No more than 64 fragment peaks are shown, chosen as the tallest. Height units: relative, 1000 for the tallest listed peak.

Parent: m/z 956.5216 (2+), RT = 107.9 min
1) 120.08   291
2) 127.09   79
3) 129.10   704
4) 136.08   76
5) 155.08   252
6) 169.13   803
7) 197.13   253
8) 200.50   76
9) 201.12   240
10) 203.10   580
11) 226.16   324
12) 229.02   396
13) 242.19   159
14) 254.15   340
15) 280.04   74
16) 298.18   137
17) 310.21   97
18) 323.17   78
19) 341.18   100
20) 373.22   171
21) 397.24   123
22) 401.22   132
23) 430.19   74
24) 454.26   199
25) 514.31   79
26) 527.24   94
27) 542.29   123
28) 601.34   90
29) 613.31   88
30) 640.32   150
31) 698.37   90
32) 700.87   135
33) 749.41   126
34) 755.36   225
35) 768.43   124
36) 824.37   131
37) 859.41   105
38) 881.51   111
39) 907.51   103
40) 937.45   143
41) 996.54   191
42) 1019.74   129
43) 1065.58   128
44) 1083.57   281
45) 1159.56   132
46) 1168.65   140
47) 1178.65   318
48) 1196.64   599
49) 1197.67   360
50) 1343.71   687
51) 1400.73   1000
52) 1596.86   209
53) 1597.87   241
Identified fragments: 203.10: y2, 242.19: b2, 768.43: b7, 881.51: b8, 996.54: b9, 1083.57: b10, 542.29: b10++, 1196.64: b11, 1343.71: b12, 1400.73: b13, 700.87: b13++, 749.41: b14++, 1596.86: b15, 298.18: y3-H2O, 397.24: y4-H2O, 1178.65: b11-H2O, 127.09: int(GP-CO), 155.08: int(GP), 169.13: int(PV-CO), 197.13: int(PV), 201.12: int(SI), 254.15: int(GPV), 310.21: int(PVL), 401.22: int(FGPV), 120.08: imm. F, 1597.87: b15 isotope
Shortlist:
  KLPSINDLDSIFGPVLSP, 99%
Modifications: none
Theoretical neutral mass: 1911.0353 Da
Precursor error: -3.5 ppm
Explained intensity: 63%
Bond coverage: 11 of 17
Source protein: SH3-containing GRB2-like protein 3-interacting protein 1 (SGIP1, Q9BQI5)
Precursor neutral mass: 1911.029 Da
Order taken from the database: K1-L2, P3-D7, S17-P18

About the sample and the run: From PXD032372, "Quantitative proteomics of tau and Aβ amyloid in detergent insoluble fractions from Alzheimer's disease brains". The analysed material came from Homo sapiens. Sample conditions: material: frontal cortex; clinical group: Alzheimer's disease. The proteins underwent Lys-N digestion. Acquisition: HCD on Orbitrap Eclipse.